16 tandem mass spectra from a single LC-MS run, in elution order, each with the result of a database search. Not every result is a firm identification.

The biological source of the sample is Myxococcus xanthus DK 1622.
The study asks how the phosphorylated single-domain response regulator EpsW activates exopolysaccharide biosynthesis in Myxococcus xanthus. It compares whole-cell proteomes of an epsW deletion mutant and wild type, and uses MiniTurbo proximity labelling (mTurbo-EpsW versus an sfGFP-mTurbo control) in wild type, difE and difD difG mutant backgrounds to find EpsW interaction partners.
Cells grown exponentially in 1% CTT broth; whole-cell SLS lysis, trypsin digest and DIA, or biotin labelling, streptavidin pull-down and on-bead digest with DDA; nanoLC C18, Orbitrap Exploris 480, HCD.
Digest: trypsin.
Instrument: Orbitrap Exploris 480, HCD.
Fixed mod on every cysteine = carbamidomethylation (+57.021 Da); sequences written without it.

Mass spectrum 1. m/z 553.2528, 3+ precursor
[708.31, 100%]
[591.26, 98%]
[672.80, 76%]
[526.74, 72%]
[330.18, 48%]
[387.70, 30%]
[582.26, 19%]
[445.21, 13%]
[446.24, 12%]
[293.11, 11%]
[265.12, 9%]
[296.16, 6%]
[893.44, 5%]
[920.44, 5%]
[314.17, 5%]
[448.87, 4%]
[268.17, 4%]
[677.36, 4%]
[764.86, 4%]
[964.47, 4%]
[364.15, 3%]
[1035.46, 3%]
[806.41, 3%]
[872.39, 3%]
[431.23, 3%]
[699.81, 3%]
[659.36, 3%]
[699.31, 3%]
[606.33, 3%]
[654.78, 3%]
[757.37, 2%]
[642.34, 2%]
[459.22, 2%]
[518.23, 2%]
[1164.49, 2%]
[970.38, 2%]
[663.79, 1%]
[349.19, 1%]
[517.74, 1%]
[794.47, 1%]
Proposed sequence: ELAYEYDDGRPSSR (prob. 99%)
Fragment annotation:
m/z 446.24: y4
m/z 659.36: y6
m/z 330.18: y6^2
m/z 387.70: y7^2
m/z 445.21: y8^2
m/z 526.74: y9^2
m/z 591.26: y10^2
m/z 672.80: y11^2
m/z 448.87: y11^3
m/z 708.31: y12^2
m/z 764.86: y13^2
m/z 314.17: b3
m/z 642.34: y6-NH3
m/z 872.39: y8-NH3
m/z 1035.46: y9-NH3
m/z 517.74: y9-H2O^2
m/z 518.23: y9-NH3^2
m/z 1164.49: y10-NH3
m/z 582.26: y10-H2O^2
m/z 663.79: y11-H2O^2
m/z 699.31: y12-H2O^2
m/z 699.81: y12-NH3^2
m/z 296.16: b3-H2O
m/z 459.22: b4-H2O
m/z 265.12: internal-YE-CO
m/z 293.11: internal-YE
m/z 364.15: internal-AYE

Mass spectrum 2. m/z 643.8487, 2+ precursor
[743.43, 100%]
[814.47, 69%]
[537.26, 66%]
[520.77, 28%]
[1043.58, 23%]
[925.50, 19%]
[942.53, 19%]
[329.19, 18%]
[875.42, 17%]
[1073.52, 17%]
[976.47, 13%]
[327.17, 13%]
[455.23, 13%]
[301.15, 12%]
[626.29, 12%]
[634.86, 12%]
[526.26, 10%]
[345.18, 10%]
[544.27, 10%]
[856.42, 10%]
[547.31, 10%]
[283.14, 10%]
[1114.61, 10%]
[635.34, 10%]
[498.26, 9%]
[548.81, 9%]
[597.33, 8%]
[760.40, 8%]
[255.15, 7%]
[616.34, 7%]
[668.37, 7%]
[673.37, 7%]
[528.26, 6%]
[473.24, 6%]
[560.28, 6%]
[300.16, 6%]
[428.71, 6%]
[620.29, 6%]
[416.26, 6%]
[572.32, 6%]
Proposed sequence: ATATQAPVSDVVK (prob. 99%)
Fragment annotation:
m/z 547.31: y5
m/z 743.43: y7
m/z 814.47: y8
m/z 942.53: y9
m/z 1043.58: y10
m/z 1114.61: y11
m/z 345.18: b4
m/z 473.24: b5
m/z 544.27: b6
m/z 925.50: y9-NH3
m/z 548.81: y11-H2O^2
m/z 327.17: b4-H2O
m/z 455.23: b5-H2O
m/z 526.26: b6-H2O
m/z 635.34: precursor-NH3^2
m/z 283.14: internal-ATQ-H2O
m/z 301.15: internal-ATQ
m/z 498.26: internal-PVSDV
m/z 597.33: internal-PVSDVV

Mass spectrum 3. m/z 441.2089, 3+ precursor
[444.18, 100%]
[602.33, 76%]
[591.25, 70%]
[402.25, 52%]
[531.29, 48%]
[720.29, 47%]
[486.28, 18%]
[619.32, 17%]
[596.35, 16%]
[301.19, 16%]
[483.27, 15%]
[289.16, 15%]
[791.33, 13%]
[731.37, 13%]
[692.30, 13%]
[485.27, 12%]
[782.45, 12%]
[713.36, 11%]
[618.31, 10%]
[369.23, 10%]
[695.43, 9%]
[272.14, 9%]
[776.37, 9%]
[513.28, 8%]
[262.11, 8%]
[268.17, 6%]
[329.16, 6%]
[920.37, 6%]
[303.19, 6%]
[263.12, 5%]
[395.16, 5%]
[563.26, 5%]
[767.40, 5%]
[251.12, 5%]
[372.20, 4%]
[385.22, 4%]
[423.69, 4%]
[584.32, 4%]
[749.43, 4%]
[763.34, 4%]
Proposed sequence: RGDDFEAELNR (prob. 99%)
Fragment annotation:
m/z 289.16: y2
m/z 402.25: y3
m/z 531.29: y4
m/z 602.33: y5
m/z 731.37: y6
m/z 329.16: b3
m/z 444.18: b4
m/z 591.25: b5
m/z 720.29: b6
m/z 791.33: b7
m/z 920.37: b8
m/z 272.14: y2-NH3
m/z 385.22: y3-NH3
m/z 513.28: y4-H2O
m/z 584.32: y5-H2O
m/z 713.36: y6-H2O
m/z 563.26: a5
m/z 692.30: a6
m/z 763.34: a7
Likely interfering peptide: VSVINPPR [z=2] - y3 369.23, y4 483.27, y5 596.35, y7 782.45

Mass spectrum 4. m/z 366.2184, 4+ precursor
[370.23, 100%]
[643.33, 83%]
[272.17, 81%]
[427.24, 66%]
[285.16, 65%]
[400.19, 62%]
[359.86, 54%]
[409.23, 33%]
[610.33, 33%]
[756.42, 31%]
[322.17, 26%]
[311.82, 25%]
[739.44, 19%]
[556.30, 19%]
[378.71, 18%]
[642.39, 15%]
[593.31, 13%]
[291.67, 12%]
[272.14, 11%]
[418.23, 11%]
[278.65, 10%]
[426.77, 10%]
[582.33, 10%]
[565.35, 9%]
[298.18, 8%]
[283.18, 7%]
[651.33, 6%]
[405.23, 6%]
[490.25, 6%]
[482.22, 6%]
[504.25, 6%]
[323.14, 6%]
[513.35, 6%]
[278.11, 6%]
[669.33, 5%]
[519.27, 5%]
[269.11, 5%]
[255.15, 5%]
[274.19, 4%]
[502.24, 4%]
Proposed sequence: DRQPLIPERPIK (prob. 99%)
Fragment annotation:
m/z 513.35: y4
m/z 642.39: y5
m/z 739.44: y6
m/z 370.23: y6^2
m/z 426.77: y7^2
m/z 272.14: b2
m/z 400.19: b3
m/z 610.33: b5

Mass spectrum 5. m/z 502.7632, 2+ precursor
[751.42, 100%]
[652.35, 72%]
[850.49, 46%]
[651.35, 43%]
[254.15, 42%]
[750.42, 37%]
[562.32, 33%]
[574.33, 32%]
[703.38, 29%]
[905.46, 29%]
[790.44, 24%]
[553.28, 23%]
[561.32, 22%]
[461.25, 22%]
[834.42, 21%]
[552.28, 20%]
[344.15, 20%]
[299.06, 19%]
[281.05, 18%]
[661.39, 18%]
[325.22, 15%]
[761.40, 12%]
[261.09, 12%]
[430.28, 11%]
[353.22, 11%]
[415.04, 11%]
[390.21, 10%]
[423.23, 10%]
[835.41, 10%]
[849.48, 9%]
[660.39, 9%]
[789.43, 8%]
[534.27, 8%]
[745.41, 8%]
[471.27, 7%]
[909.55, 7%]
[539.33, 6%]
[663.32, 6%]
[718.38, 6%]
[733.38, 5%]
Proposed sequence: GLMELASQR (prob. 90%)
Fragment annotation:
m/z 390.21: y3
m/z 461.25: y4
m/z 574.33: y5
m/z 703.38: y6
m/z 834.42: y7

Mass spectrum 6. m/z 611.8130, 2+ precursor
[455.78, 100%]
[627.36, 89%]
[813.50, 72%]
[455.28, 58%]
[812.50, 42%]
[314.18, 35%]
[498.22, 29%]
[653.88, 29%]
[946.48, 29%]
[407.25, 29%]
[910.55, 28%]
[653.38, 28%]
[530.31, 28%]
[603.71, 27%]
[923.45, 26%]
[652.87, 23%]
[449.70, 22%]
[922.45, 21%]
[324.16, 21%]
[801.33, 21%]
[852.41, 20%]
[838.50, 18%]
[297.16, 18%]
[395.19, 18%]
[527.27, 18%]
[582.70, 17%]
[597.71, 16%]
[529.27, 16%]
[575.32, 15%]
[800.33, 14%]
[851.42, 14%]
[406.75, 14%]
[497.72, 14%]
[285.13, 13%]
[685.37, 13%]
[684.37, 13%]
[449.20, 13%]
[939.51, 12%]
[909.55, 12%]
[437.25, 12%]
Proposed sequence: YLDAMVQVQR (prob. 60%); alternatively something unlisted (prob. 40%)
Fragment annotation:
m/z 530.31: y4
m/z 946.48: y8

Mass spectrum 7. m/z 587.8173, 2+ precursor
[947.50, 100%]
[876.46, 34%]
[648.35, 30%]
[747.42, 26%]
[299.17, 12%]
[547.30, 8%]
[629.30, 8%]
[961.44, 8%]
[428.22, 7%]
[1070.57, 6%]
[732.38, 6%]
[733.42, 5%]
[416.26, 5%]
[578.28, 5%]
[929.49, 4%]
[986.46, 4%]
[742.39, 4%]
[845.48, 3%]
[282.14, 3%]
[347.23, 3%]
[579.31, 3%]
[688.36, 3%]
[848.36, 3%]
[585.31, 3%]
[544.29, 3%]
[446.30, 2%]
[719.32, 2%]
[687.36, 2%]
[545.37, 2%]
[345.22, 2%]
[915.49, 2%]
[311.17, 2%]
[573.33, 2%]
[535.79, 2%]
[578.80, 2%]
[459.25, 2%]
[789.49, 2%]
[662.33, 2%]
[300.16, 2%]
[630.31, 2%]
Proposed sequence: NIAEVTMAVAR (prob. 99%)
Fragment annotation:
m/z 345.22: y3
m/z 416.26: y4
m/z 547.30: y5
m/z 648.35: y6
m/z 747.42: y7
m/z 876.46: y8
m/z 947.50: y9
m/z 299.17: b3
m/z 428.22: b4
m/z 282.14: b3-NH3

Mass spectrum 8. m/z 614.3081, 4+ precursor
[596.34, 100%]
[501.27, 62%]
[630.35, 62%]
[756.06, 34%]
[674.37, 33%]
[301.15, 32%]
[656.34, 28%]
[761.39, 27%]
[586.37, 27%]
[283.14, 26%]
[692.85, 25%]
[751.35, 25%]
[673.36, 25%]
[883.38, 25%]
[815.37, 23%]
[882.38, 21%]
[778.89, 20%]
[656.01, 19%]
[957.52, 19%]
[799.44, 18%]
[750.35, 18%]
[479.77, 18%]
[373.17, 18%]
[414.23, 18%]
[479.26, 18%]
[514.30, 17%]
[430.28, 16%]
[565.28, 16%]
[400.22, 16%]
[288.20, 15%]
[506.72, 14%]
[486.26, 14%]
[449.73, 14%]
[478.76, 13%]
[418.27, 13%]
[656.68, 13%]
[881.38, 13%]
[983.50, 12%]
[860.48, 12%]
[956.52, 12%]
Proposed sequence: GMDGKPIKDQPFELHMPDGTIK (prob. 90%)
Fragment annotation:
m/z 418.27: y4
m/z 630.35: y6
m/z 761.39: y7
m/z 449.73: y8^2
m/z 692.85: y12^2
m/z 983.50: y17^2
m/z 656.01: y17^3
m/z 756.06: y20^3
m/z 778.89: b14^2
m/z 565.28: b15^3
m/z 301.15: internal-DGK
m/z 656.34: y17^3 M+1
Likely interfering peptide: KGTSNFDMPSVNEALAR [z=3] - y4 430.28, y6 673.36, b7 750.35, b8 881.38, y9 956.52

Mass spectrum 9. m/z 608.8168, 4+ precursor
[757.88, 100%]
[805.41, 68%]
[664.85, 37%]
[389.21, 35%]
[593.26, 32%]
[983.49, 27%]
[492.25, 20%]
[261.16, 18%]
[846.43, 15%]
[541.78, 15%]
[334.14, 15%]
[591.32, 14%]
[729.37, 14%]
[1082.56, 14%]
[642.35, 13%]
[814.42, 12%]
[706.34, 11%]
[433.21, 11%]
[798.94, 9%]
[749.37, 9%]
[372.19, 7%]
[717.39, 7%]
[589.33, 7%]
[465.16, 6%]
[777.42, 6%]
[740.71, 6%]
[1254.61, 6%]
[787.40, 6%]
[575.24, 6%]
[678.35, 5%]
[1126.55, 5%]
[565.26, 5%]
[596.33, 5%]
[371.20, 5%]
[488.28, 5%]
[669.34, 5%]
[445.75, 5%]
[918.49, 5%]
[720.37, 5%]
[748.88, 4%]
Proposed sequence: VLKDEGYIGEFVVHEQTVQNK (prob. 99%)
Fragment annotation:
m/z 261.16: y2
m/z 389.21: y3
m/z 488.28: y4
m/z 589.33: y5
m/z 717.39: y6
m/z 846.43: y7
m/z 983.49: y8
m/z 492.25: y8^2
m/z 1082.56: y9
m/z 541.78: y9^2
m/z 591.32: y10^2
m/z 664.85: y11^2
m/z 729.37: y12^2
m/z 757.88: y13^2
m/z 814.42: y14^2
m/z 740.71: y19^3
m/z 642.35: b6
m/z 805.41: b7
m/z 918.49: b8
m/z 371.20: y3-H2O
m/z 372.19: y3-NH3
m/z 720.37: y12-H2O^2
m/z 748.88: y13-H2O^2
m/z 749.37: y13-NH3^2
m/z 787.40: b7-H2O
m/z 777.42: a7
m/z 334.14: internal-GEF
m/z 433.21: internal-GEFV
m/z 465.16: internal-DEGY

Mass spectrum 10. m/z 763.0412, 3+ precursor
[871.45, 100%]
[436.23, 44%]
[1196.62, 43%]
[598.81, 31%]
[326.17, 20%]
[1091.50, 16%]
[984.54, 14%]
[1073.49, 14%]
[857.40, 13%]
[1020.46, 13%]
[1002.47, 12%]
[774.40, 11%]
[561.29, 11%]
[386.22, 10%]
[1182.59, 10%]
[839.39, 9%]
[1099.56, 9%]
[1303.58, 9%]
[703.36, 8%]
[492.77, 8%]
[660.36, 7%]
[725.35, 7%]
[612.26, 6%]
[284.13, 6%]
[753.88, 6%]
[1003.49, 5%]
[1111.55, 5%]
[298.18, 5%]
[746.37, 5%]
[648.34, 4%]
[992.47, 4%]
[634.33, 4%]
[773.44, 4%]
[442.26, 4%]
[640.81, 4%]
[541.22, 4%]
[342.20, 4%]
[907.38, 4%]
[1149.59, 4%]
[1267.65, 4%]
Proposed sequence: LATGVGDEGGYAPDLPANEEALK (prob. 90%)
Fragment annotation:
m/z 703.36: y6
m/z 774.40: y7
m/z 871.45: y8
m/z 436.23: y8^2
m/z 984.54: y9
m/z 492.77: y9^2
m/z 1099.56: y10
m/z 1196.62: y11
m/z 598.81: y11^2
m/z 1267.65: y12
m/z 634.33: y12^2
m/z 442.26: b5
m/z 857.40: b10
m/z 1020.46: b11
m/z 1091.50: b12
m/z 1303.58: b14
m/z 992.47: y20-H2O^2
m/z 725.35: b8-H2O
m/z 839.39: b10-H2O
m/z 1073.49: b12-H2O
m/z 284.13: internal-APD
m/z 326.17: internal-PDL
m/z 612.26: internal-PANEEA
Likely interfering peptide: AGDMM[Oxidation]TQIVGDLEK [z=2] - y5 561.29, y6 660.36, y7 773.44, y10 1149.59

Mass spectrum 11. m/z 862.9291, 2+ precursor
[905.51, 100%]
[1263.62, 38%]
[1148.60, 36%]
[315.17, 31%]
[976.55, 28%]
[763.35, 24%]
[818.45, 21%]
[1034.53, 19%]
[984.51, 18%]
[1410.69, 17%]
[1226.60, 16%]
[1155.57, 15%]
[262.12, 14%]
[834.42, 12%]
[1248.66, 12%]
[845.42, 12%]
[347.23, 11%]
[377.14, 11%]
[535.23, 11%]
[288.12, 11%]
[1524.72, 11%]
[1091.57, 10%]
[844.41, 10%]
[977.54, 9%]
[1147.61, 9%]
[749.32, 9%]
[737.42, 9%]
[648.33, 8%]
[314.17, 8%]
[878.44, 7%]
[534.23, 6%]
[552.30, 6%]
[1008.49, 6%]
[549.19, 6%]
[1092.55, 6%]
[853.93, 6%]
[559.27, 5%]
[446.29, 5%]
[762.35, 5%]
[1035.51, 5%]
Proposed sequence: TVNFDGDAPAGSFVTVK (prob. 99%)
Fragment annotation:
m/z 347.23: y3
m/z 446.29: y4
m/z 737.42: y7
m/z 905.51: y9
m/z 976.55: y10
m/z 1091.57: y11
m/z 1148.60: y12
m/z 1263.62: y13
m/z 1410.69: y14
m/z 1524.72: y15
m/z 315.17: b3
m/z 749.32: b7
m/z 853.93: precursor-H2O^2
m/z 262.12: internal-NF
m/z 377.14: internal-NFD

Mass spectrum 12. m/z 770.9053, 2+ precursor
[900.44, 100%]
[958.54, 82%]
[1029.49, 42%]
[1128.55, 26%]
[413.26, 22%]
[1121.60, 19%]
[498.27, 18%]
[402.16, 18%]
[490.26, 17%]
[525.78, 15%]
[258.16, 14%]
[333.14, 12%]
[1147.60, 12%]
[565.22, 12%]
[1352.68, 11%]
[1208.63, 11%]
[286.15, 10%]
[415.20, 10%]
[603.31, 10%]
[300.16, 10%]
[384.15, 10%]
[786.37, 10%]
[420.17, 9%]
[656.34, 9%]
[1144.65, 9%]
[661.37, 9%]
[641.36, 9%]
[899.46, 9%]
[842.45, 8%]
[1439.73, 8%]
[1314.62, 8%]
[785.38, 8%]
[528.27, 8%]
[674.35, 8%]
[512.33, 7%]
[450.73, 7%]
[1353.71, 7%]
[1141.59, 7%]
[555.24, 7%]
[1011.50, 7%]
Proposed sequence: LLWVEPEAPTTER (prob. 99%)
Fragment annotation:
m/z 603.31: y5
m/z 674.35: y6
m/z 900.44: y8
m/z 450.73: y8^2
m/z 1029.49: y9
m/z 1128.55: y10
m/z 413.26: b3
m/z 512.33: b4
m/z 641.36: b5
m/z 286.15: y2-H2O
m/z 656.34: y6-H2O
m/z 785.38: y7-H2O
m/z 786.37: y7-NH3
m/z 300.16: internal-PTT
m/z 415.20: internal-WVE

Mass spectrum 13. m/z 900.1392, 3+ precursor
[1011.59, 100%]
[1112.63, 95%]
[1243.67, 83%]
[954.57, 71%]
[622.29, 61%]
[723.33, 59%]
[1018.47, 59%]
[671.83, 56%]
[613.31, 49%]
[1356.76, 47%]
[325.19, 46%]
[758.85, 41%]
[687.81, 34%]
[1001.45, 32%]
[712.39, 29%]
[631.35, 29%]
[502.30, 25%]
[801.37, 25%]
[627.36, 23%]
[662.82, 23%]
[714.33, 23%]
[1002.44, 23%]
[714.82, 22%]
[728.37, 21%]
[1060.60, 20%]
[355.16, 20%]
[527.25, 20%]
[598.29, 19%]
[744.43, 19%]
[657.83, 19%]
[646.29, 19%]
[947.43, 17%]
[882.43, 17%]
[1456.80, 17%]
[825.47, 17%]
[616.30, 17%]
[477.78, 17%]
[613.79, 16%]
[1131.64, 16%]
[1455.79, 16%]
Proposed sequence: QLMKEEGMAPQVIMTGPILEGLNAK (prob. 90%)
Fragment annotation:
m/z 502.30: y5
m/z 631.35: y6
m/z 744.43: y7
m/z 954.57: y9
m/z 477.78: y9^2
m/z 1011.59: y10
m/z 1112.63: y11
m/z 1243.67: y12
m/z 1356.76: y13
m/z 947.43: b8
m/z 1018.47: b9
m/z 622.29: b11^2
m/z 671.83: b12^2
m/z 728.37: b13^2
m/z 1001.45: b9-NH3
m/z 662.82: b12-H2O^2
m/z 325.19: internal-PQV

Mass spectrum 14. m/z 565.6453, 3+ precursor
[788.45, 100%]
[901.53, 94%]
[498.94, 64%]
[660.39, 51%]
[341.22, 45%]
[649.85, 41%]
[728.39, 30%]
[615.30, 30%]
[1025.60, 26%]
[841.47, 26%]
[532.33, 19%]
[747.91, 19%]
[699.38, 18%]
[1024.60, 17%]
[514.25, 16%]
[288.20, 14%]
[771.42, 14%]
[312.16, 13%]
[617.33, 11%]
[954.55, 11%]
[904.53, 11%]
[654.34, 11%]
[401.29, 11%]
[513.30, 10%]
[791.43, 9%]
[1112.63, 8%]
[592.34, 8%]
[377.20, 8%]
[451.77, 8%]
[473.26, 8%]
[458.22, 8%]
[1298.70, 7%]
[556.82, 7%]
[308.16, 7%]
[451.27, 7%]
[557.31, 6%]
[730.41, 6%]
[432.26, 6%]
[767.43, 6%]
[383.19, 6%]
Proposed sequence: LSPVDASALLLTHMAR (prob. 99%)
Fragment annotation:
m/z 377.20: y3
m/z 514.25: y4
m/z 615.30: y5
m/z 308.16: y5^2
m/z 728.39: y6
m/z 841.47: y7
m/z 954.55: y8
m/z 1025.60: y9
m/z 513.30: y9^2
m/z 1112.63: y10
m/z 556.82: y10^2
m/z 592.34: y11^2
m/z 1298.70: y12
m/z 649.85: y12^2
m/z 699.38: y13^2
m/z 747.91: y14^2
m/z 498.94: y14^3
m/z 791.43: y15^2
m/z 312.16: internal-PVD
m/z 383.19: internal-PVDA

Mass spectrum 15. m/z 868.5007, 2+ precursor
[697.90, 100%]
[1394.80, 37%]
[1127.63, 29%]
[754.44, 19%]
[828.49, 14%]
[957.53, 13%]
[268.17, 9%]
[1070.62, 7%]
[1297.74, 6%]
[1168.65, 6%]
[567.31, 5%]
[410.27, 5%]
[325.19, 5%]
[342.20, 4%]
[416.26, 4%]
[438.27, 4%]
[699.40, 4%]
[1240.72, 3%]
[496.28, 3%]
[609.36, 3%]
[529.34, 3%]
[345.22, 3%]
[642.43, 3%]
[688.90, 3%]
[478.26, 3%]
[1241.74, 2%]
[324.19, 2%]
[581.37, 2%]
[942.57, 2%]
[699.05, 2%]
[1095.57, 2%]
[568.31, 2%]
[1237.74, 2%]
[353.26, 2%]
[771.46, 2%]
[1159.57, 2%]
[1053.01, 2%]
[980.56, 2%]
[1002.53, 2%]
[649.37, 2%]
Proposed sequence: EVLPGLGLEGELLAGIR (prob. 99%)
Fragment annotation:
m/z 345.22: y3
m/z 416.26: y4
m/z 529.34: y5
m/z 642.43: y6
m/z 771.46: y7
m/z 828.49: y8
m/z 957.53: y9
m/z 1070.62: y10
m/z 1127.63: y11
m/z 1240.72: y12
m/z 1297.74: y13
m/z 649.37: y13^2
m/z 1394.80: y14
m/z 697.90: y14^2
m/z 754.44: y15^2
m/z 342.20: b3
m/z 496.28: b5
m/z 609.36: b6
m/z 688.90: y14-H2O^2
m/z 324.19: b3-H2O
m/z 478.26: b5-H2O
m/z 581.37: a6
m/z 268.17: internal-LPG
m/z 325.19: internal-PGLG
m/z 438.27: internal-PGLGL
m/z 567.31: internal-PGLGLE

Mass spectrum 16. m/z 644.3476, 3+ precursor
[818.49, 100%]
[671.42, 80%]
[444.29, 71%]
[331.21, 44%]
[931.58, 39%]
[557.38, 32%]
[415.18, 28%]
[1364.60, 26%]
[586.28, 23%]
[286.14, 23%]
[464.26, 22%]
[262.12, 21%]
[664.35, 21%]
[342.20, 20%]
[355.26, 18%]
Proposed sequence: ADVELGATDQLFNLLVGR (prob. 90%)
Fragment annotation:
m/z 331.21: y3
m/z 444.29: y4
m/z 557.38: y5
m/z 671.42: y6
m/z 818.49: y7
m/z 931.58: y8
m/z 286.14: b3
m/z 415.18: b4
m/z 262.12: internal-FN